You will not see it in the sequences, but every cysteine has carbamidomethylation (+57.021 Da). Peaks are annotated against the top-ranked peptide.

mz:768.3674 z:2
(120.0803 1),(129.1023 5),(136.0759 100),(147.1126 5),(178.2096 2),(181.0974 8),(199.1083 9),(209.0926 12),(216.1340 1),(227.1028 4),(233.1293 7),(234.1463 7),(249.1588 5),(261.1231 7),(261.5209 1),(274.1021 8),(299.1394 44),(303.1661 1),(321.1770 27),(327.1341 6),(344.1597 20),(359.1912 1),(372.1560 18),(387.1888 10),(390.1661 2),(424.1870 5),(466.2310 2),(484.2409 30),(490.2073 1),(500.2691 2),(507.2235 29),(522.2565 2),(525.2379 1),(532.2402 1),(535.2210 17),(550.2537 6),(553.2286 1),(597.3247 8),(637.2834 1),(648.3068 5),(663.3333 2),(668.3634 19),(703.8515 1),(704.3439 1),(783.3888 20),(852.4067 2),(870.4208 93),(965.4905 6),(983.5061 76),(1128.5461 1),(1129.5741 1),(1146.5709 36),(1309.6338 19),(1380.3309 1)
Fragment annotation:
- 147.11: y1 +K
- 234.15: y2 +S
- 321.18: y3 +S
- 484.24: y4 +Y
- 597.32: y5 +L
- 668.36: y6 +A
- 783.39: y7 +D
- 870.42: y8 +S
- 983.51: y9 +L
- 1146.57: y10 +Y
- 1309.63: y11 +Y
- 703.85: y12++ +P
- 227.10: b2 +EP
- 390.17: b3 +Y
- 553.23: b4 +Y
- 129.10: y1-H2O
- 216.13: y2-H2O
- 303.17: y3-H2O
- 466.23: y4-H2O
- 852.41: y8-H2O
- 965.49: y9-H2O
- 209.09: b2-H2O
- 372.16: b3-H2O
- 535.22: b4-H2O
- 648.31: b5-H2O
- 199.11: a2
- 525.24: a4
- 233.13: internal PY-CO
- 261.12: internal PY
- 274.10: internal SDA
- 299.14: internal YY-CO
- 327.13: internal YY
- 387.19: internal LSDA
- 424.19: internal PYY
- 136.08: Imm-Y
Candidate sequences:
1) EPYYLSDALYSSK 0.99
PTMs: none | Bond coverage: 12 of 12 | Taxon: Trichoplusia ni | Precursor neutral mass: 1534.720 Da | Order not fixed by the main ion series: none

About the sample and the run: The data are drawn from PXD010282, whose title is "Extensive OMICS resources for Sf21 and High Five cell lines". Species in the dataset: Spodoptera frugiperda and Trichoplusia ni. Sample conditions: strain: High Five; material: cells; extract: tryptic peptides, high pH reversed-phase prefractionated; method: MaxQuant Andromeda peak list, HCD FTMS. Digestion protease: trypsin. Peaks come from MaxQuant's processed lists, in which most multiply charged fragments are given as 1+.